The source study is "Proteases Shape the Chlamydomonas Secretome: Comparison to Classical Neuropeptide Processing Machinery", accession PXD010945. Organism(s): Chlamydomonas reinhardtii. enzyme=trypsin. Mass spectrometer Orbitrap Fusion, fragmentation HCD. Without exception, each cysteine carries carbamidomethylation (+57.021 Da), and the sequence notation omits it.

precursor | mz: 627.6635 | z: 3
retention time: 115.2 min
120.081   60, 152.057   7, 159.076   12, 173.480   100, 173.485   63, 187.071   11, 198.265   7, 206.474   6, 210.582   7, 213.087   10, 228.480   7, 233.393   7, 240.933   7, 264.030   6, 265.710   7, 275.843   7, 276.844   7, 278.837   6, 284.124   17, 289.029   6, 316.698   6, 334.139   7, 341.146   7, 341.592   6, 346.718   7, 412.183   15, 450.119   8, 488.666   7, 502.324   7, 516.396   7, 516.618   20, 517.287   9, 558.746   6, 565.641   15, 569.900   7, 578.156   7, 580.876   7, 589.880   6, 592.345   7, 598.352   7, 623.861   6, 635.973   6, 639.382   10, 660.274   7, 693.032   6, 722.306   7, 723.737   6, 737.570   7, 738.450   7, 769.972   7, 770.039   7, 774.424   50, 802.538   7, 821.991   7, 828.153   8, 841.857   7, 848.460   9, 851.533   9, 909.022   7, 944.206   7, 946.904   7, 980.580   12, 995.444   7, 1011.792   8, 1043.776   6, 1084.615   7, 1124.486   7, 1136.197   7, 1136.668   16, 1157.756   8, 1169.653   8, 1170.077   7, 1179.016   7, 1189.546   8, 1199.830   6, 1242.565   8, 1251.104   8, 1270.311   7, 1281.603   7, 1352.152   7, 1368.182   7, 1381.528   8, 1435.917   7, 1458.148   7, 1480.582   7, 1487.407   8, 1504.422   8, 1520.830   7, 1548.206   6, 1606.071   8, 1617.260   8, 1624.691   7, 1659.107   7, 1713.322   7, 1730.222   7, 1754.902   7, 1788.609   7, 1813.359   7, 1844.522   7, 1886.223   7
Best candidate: DAFPDAQGVELVHELLK
Probability: 0.99
Other contenders: none close
PTMs: none | Formula: C85H133N21O27 | Mass error: +0.4 ppm | Explained intensity: 27% | Protein: Armadillo repeat-containing protein 6 (CHLRE_07g343850v5, A0A2K3DKS4) | Residues: 188-204 | Species: Chlamydomonas reinhardtii | Neutral mass: 1879.969 Da | Order not shown by the fragments: D1-A2, P4-Q7, G8-V9, E14-K17
Ions assigned: 502.324 (y4), 639.382 (y5 +H), 738.450 (y6 +V), 851.533 (y7 +L), 980.580 (y8 +E), 1136.668 (y10 +GV), 774.424 (y14 2+), 516.618 (y14 3+), 565.641 (y15 3+ +F), 187.071 (b2 +DA), 334.139 (b3 +F), 623.861 (y11-H2O 2+), 159.076 (a2), 284.124 (PDA internal), 412.183 (PDAQ internal), 120.081 (immonium F)